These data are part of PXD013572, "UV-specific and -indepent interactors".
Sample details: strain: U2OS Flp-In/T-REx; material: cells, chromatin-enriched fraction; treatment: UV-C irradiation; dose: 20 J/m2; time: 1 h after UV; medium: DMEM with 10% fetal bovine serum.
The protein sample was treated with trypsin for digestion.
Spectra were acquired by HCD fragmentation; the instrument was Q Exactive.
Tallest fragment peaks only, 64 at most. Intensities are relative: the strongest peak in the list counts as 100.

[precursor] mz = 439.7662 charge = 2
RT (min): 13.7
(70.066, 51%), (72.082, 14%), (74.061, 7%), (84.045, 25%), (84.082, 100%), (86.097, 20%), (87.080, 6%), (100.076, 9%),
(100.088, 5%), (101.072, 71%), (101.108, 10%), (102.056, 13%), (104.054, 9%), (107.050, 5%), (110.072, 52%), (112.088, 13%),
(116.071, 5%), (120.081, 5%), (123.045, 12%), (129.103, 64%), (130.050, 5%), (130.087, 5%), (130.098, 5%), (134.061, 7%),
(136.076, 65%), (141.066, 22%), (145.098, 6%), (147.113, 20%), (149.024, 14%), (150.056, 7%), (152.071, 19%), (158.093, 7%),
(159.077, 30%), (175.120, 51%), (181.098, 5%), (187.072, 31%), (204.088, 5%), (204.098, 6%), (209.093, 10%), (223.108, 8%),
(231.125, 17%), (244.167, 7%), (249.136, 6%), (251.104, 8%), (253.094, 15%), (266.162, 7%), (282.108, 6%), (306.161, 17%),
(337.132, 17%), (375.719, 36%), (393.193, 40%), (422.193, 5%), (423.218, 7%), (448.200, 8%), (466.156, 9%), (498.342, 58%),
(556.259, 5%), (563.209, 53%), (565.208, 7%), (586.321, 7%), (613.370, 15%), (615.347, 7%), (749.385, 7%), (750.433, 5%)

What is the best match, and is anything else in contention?
KHDPLLR [95%]

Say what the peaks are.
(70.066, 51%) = P immonium, (72.082, 14%) = unassigned, (74.061, 7%) = unassigned, (84.045, 25%) = unassigned, (84.082, 100%) = K-NH3 immonium, (86.097, 20%) = L/I immonium, (87.080, 6%) = unassigned, (100.076, 9%) = unassigned,
(100.088, 5%) = unassigned, (101.072, 71%) = unassigned, (101.108, 10%) = a1, (102.056, 13%) = unassigned, (104.054, 9%) = unassigned, (107.050, 5%) = unassigned, (110.072, 52%) = H immonium, (112.088, 13%) = R-NH3 immonium,
(116.071, 5%) = unassigned, (120.081, 5%) = unassigned, (123.045, 12%) = unassigned, (129.103, 64%) = unassigned, (130.050, 5%) = unassigned, (130.087, 5%) = unassigned, (130.098, 5%) = unassigned, (134.061, 7%) = unassigned,
(136.076, 65%) = unassigned, (141.066, 22%) = unassigned, (145.098, 6%) = unassigned, (147.113, 20%) = unassigned, (149.024, 14%) = unassigned, (150.056, 7%) = unassigned, (152.071, 19%) = unassigned, (158.093, 7%) = y1-NH3,
(159.077, 30%) = unassigned, (175.120, 51%) = y1, (181.098, 5%) = unassigned, (187.072, 31%) = unassigned, (204.088, 5%) = unassigned, (204.098, 6%) = unassigned, (209.093, 10%) = unassigned, (223.108, 8%) = unassigned,
(231.125, 17%) = unassigned, (244.167, 7%) = unassigned, (249.136, 6%) = b2-NH3, (251.104, 8%) = unassigned, (253.094, 15%) = unassigned, (266.162, 7%) = b2, (282.108, 6%) = unassigned, (306.161, 17%) = unassigned,
(337.132, 17%) = unassigned, (375.719, 36%) = y6²⁺, (393.193, 40%) = unassigned, (422.193, 5%) = unassigned, (423.218, 7%) = unassigned, (448.200, 8%) = unassigned, (466.156, 9%) = unassigned, (498.342, 58%) = y4,
(556.259, 5%) = unassigned, (563.209, 53%) = unassigned, (565.208, 7%) = unassigned, (586.321, 7%) = unassigned, (613.370, 15%) = y5, (615.347, 7%) = unassigned, (749.385, 7%) = unassigned, (750.433, 5%) = y6